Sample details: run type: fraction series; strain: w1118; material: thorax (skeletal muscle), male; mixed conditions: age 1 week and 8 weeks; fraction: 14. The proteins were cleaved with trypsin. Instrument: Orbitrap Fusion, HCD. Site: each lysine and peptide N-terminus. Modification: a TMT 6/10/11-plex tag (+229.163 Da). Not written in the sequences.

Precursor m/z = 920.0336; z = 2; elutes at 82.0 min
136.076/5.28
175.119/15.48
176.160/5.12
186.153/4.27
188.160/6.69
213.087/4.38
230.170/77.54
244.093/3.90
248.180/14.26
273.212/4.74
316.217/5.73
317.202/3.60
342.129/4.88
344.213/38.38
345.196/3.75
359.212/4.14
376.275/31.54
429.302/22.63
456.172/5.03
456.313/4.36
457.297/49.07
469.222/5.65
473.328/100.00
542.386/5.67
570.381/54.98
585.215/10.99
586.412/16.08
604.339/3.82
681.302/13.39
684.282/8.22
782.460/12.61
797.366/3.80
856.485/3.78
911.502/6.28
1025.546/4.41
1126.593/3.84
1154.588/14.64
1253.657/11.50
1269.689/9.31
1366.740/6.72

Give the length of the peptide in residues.
The peptide is 12 residues long.

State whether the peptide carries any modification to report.
No, none.

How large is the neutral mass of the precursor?
From (m/z − 1.00728) × 2 we get 1838.053 Da.

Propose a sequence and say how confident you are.
NILPDENEVIPK
Confidence in the match: 99%

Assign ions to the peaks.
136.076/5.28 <n/a>
175.119/15.48 <n/a>
176.160/5.12 <n/a>
186.153/4.27 <n/a>
188.160/6.69 <n/a>
213.087/4.38 <internal PD>
230.170/77.54 <intact tag>
244.093/3.90 <internal EN>
248.180/14.26 <n/a>
273.212/4.74 <n/a>
316.217/5.73 <a_1>
317.202/3.60 <n/a>
342.129/4.88 <internal PDE>
344.213/38.38 <b_1>
345.196/3.75 <n/a>
359.212/4.14 <n/a>
376.275/31.54 <y_1>
429.302/22.63 <a_2>
456.172/5.03 <internal PDEN>
456.313/4.36 <n/a>
457.297/49.07 <b_2>
469.222/5.65 <n/a>
473.328/100.00 <y_2>
542.386/5.67 <a_3>
570.381/54.98 <b_3>
585.215/10.99 <internal PDENE>
586.412/16.08 <y_3>
604.339/3.82 <n/a>
681.302/13.39 <n/a>
684.282/8.22 <internal PDENEV>
782.460/12.61 <b_5>
797.366/3.80 <n/a>
856.485/3.78 <n/a>
911.502/6.28 <b_6>
1025.546/4.41 <b_7>
1126.593/3.84 <a_8>
1154.588/14.64 <b_8>
1253.657/11.50 <b_9>
1269.689/9.31 <y_9>
1366.740/6.72 <b_10>